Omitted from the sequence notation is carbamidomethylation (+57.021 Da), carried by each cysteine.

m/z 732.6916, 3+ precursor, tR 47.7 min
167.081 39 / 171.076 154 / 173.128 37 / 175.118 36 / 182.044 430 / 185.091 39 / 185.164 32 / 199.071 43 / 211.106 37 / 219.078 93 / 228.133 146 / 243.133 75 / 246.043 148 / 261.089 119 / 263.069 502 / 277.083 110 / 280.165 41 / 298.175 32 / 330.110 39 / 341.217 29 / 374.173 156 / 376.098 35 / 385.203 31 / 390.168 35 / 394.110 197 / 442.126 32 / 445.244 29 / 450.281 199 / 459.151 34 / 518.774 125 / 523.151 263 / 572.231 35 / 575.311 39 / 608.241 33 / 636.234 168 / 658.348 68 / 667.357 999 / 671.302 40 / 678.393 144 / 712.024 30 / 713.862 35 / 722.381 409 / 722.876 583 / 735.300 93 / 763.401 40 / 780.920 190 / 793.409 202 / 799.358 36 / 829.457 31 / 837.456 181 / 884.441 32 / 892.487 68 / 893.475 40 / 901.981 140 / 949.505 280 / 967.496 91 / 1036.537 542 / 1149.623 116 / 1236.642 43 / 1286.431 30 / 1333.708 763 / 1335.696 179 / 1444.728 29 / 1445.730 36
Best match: DM(ox)MELVQPSISGVDLDKFR
Est. probability: 99%
Formula: C94H154N24O32S2; Monoisotopic mass: 2195.0602 Da; Matched intensity: 83%; Bonds covered: 15 of 18; From protein: Secretagogin (SCGN, O76038); Location: 228-246; Observed mass: 2195.053 Da
Peak identities:
internal-PS-H2O	167.081
y1	175.118
internal-PS	185.091
b2-CH4SO	199.071
internal-VQ	228.133
internal-EL	243.133
internal-ME	261.089
b2	263.069
internal-PSI-H2O	280.165
internal-PSI	298.175
b3-CH4SO	330.110
internal-LVQ	341.217
internal-MEL	374.173
b3-H2O	376.098
b3	394.110
y3	450.281
b4-CH4SO	459.151
y9++	518.774
b4	523.151
y10++	575.311
a5	608.241
b5	636.234
y12-H2O++	658.348
y12++	667.357
b6-CH4SO	671.302
y5	678.393
y13-H2O++	722.381
y13-NH3++	722.876
b6	735.300
y14++	780.920
y6	793.409
b7-CH4SO	799.358
y15++	837.456
y7	892.487
y16-NH3++	893.475
y16++	901.981
y8	949.505
y17++	967.496
y9	1036.537
y10	1149.623
y11	1236.642
y12	1333.708
y13-NH3	1444.728
y13-NH3 iso1	1445.730

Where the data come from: The sample under study is from Homo sapiens. Digestion of the proteins employed trypsin. The data were collected using HCD fragmentation.